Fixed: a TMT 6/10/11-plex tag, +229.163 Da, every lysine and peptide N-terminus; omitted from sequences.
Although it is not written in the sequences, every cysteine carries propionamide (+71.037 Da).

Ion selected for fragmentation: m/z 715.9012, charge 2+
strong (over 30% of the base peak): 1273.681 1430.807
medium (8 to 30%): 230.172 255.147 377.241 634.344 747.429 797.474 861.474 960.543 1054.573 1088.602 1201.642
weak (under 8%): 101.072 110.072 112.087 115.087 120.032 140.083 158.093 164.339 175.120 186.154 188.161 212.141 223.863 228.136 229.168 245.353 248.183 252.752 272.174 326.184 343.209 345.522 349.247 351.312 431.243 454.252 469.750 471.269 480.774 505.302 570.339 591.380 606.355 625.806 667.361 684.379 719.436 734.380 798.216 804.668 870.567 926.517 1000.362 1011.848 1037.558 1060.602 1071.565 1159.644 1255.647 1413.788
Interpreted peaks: y_1 +R = 175.120, y_2 +P = 272.174, y_3 +A = 343.209, y_4 +Q = 471.269, y_5 +V = 570.339, y_6 +N = 684.379, y_7 +L = 797.474, y_8 +E = 926.517, y_9 +Q = 1054.573, b_1 +F = 377.241, b_2 +Q = 505.302, b_3 +E = 634.344, b_4 +L = 747.429, b_5 +N = 861.474, b_6 +V = 960.543, b_7 +Q = 1088.602, b_8 +A = 1159.644, y_1-NH3 = 158.093, y_2-NH3 = 255.147, y_3-NH3 = 326.184, y_6-NH3 = 667.361, b_7-NH3 = 1071.565, a_1 = 349.247, a_3 = 606.355, a_4 = 719.436, a_7 = 1060.602, p = 1430.807, int LN = 228.136, Imm-Q = 101.072, Imm-R-NH3 = 112.087, intact tag = 230.172
Ranking:
1. FQELNVQAPR (99%)
Molecular formula: C61[13C]4H104N17[15N]O18; Theoretical neutral mass: 1429.7881 Da; Precursor error: -0.1 ppm; Source protein: Leucine-rich glioma-inactivated protein 1 (Lgi1, Q9JIA1); Position in protein: 514-523; Protein's organism: Mus musculus; Measured neutral mass: 1429.788 Da; Order not fixed by the main ion series: none

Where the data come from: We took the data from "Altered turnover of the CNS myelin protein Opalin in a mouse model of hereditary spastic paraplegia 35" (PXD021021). The sample originates from Mus musculus. Experimental condition: material: brain myelin; mixed conditions: wild type and FA2H knockout at 6, 13 and 17 months. Digestion was done with trypsin. Source instrument: LTQ Orbitrap Velos. Processing: isotope clusters collapsed and converted to charge 1; other peaks left as measured.